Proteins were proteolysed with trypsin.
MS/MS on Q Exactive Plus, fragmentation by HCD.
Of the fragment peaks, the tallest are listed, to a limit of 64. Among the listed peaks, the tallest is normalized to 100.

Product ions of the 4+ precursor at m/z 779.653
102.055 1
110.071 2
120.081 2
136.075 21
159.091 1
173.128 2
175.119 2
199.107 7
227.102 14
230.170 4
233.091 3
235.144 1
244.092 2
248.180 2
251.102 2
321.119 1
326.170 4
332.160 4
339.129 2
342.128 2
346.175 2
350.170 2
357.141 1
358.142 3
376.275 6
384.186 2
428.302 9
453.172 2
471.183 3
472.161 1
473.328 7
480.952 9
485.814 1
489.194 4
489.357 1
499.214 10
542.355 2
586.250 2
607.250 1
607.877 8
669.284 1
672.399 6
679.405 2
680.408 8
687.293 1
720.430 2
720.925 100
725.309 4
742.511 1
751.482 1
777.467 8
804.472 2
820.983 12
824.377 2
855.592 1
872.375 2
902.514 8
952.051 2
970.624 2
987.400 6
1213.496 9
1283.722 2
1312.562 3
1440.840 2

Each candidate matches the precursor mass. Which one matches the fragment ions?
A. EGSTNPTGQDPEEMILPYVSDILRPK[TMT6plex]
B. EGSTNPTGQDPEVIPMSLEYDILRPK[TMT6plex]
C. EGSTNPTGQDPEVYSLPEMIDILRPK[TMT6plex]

C, peptide EGSTNPTGQDPEVYSLPEMIDILRPK[TMT6plex].

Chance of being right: 99%
Matched peaks: 376.275 y1, 473.328 y2, 742.511 y4, 855.592 y5, 428.302 y5^2, 970.624 y6, 485.814 y6^2, 542.355 y7^2, 607.877 y8^2, 672.399 y9^2, 1440.840 y10, 720.925 y10^2, 480.952 y10^3, 777.467 y11^2, 820.983 y12^2, 902.514 y13^2, 952.051 y14^2, 489.194 b5, 586.250 b6, 687.293 b7, 872.375 b9, 987.400 b10, 1213.496 b12, 1312.562 b13, 357.141 b4-H2O, 471.183 b5-H2O, 669.284 b7-H2O, 102.055 a1, 199.107 internal-PT, 227.102 internal-PE, 233.091 internal-YS-H2O, 244.092 internal-QD, 251.102 internal-YS, 326.170 internal-PEV, 332.160 internal-VYS-H2O, 342.128 internal-DPE, 350.170 internal-VYS, 358.142 internal-PEM, 384.186 internal-PTGQ, 499.214 internal-PTGQD, 136.075 imm. Y, 230.170 tag ion